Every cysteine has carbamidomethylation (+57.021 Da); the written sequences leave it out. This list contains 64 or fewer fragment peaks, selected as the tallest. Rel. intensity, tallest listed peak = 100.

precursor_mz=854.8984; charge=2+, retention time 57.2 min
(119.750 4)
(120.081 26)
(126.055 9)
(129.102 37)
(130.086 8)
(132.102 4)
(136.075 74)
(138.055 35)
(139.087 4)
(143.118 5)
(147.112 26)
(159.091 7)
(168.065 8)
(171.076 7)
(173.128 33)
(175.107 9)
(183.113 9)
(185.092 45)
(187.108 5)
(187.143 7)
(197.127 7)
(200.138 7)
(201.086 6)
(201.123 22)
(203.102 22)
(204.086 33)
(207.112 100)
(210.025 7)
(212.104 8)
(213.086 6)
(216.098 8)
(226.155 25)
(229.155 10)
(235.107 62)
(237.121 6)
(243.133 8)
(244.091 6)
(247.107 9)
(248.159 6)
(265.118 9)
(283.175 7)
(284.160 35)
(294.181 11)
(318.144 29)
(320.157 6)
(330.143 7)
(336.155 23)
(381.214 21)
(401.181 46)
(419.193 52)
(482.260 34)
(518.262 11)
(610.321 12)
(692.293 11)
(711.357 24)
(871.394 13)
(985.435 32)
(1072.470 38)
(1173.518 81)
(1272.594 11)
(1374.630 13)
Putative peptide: AYTTVTSNCTQTSFK (99%)
Mods: only the fixed ones; Error: +2.8 ppm; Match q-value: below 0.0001; Source protein: Titin isoform X1 (ttn.1, A0AC58GHJ4); Protein's organism: Danio rerio; Precursor neutral mass: 1707.782 Da; Order not shown by the fragments: A1-Y2
Assignments: [(120.08, "Imm-F"), (129.10, "y(1)-H2O"), (130.09, "y(1)-NH3"), (136.08, "Imm-Y"), (147.11, "y(1)"), (173.13, "internal TV-CO"), (175.11, "internal TT-CO"), (183.11, "internal TV-H2O"), (185.09, "internal TT-H2O"), (201.12, "internal TV"), (203.10, "internal TT"), (207.11, "a(2)"), (235.11, "b(2)"), (237.12, "internal YT-CO"), (247.11, "internal YT-H2O"), (265.12, "internal YT"), (294.18, "y(2)"), (318.14, "b(3)-H2O"), (336.16, "b(3)"), (381.21, "y(3)"), (419.19, "b(4)-H2O"), (482.26, "y(4)"), (518.26, "b(5)-H2O"), (610.32, "y(5)"), (711.36, "y(6)"), (871.39, "y(7)"), (985.44, "y(8)"), (1072.47, "y(9)"), (1173.52, "y(10)"), (1272.59, "y(11)")]

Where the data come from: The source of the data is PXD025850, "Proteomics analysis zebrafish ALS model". Sample organism: Danio rerio. Conditions of this sample: material: whole larvae; time: 6 days post fertilization. Enzyme used for proteolysis: trypsin. The instrument used was Q Exactive.